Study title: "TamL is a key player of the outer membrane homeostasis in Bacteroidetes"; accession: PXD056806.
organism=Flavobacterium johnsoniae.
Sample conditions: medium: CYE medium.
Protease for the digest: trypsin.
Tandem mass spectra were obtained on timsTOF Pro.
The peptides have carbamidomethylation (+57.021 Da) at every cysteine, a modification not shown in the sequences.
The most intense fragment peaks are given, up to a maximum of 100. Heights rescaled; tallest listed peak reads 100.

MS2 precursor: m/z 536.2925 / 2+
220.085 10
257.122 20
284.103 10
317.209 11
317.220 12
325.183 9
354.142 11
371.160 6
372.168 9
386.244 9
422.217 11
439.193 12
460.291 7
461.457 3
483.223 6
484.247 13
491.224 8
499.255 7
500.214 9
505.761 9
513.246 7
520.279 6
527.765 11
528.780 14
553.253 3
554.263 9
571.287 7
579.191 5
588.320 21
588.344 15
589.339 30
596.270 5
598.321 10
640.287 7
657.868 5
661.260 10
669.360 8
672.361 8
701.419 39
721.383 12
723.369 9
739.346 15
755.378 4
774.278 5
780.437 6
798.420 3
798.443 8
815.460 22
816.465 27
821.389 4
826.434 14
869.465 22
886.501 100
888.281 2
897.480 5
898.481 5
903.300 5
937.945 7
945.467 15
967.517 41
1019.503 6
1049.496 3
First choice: NAANLEAAVAK
Estimated confidence: 99%
Modified residues: none | Chemical formula: C45H78N14O16 | Theoretical neutral mass: 1070.5720 Da | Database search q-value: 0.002 | Species: Flavobacterium johnsoniae | Observed mass: 1070.570 Da
Peak identities:
b3 257.122
y3 317.220
b4-NH3 354.142
b4 371.160
b5 484.247
y6 588.344
b6-NH3 596.270
y7 701.419
b8 755.378
y8-NH3 798.443
y8 815.460
y9-NH3 869.465
y9 886.501